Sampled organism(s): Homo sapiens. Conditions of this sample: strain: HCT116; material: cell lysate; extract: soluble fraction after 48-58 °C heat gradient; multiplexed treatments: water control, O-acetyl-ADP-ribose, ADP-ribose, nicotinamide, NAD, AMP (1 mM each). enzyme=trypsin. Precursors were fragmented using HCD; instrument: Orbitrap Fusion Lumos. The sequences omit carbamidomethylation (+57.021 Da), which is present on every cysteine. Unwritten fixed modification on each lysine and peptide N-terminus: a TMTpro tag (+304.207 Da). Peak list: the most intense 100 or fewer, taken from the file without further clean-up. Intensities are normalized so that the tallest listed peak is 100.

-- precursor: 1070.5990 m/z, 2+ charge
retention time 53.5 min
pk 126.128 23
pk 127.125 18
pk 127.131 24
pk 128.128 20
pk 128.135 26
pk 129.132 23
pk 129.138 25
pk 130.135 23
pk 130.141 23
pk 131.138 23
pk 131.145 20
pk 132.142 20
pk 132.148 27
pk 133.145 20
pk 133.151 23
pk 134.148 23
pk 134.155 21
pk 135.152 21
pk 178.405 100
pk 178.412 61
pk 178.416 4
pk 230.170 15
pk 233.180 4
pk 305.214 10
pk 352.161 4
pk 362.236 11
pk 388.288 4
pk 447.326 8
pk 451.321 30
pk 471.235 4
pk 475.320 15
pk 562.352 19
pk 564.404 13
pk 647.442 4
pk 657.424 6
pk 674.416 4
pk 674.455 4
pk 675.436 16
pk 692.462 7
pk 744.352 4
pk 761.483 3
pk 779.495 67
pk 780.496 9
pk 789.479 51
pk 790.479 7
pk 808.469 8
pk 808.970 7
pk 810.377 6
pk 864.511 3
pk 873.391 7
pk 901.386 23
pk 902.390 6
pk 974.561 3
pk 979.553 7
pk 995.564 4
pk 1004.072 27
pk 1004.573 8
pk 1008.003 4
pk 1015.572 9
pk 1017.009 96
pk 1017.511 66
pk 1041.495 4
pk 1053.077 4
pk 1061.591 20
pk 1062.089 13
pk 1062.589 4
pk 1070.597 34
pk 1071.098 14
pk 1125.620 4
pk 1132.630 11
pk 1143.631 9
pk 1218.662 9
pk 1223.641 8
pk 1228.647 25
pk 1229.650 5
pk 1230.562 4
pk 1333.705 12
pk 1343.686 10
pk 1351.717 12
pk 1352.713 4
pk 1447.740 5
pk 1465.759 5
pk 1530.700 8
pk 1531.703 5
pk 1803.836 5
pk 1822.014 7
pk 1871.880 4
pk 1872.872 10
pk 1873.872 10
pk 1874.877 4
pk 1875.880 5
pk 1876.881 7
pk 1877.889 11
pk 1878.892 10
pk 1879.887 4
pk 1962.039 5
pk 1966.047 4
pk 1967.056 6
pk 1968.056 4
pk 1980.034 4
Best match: GISLNPEQW(diox)SQLK
Confidence in the match: very likely
Mods: dioxidation on W9; Formula: C83[13C]14H156N20[15N]4O29; Calculated mass: 2139.1821 Da; Precursor mass error: +0.6 ppm; Share of listed intensity explained: 56%; Bonds covered: 11 of 12; Organism: Homo sapiens; Observed mass: 2139.183 Da; Order not fixed by the main ion series: P6-E7
Peak annotations: y4 779.50; b5 789.48; p^2+ 1070.60; y1 451.32; reporter ion 132.15; reporter ion 128.14; reporter ion 129.14; reporter ion 127.13; reporter ion 129.13; reporter ion 133.15; reporter ion 130.14; reporter ion 134.15; reporter ion 130.14; reporter ion 131.14; reporter ion 126.13; reporter ion 135.15; reporter ion 134.16; reporter ion 131.15; reporter ion 132.14; p-H2O^2+ 1061.59; reporter ion 128.13; reporter ion 133.15; b3 562.35; reporter ion 127.13; b4 675.44; b2 475.32; p^2+ isotope 1071.10; y2 564.40; p-H2O^2+ isotope 1062.09; y8 1351.72; y8-H2O 1333.71; b1 362.24; whole tag 305.21; b9-H2O 1343.69; b7 1015.57; y4 isotope 780.50; b8 1143.63; a2 447.33; y5-H2O 979.55; b5 isotope 790.48; y3 692.46; b4-H2O 657.42; y9-H2O 1447.74; y9 1465.76; y6 1125.62; y8 isotope 1352.71; a4 647.44; p-H2O^2+ 2nd isotope 1062.59; y3-H2O 674.46; y4-H2O 761.48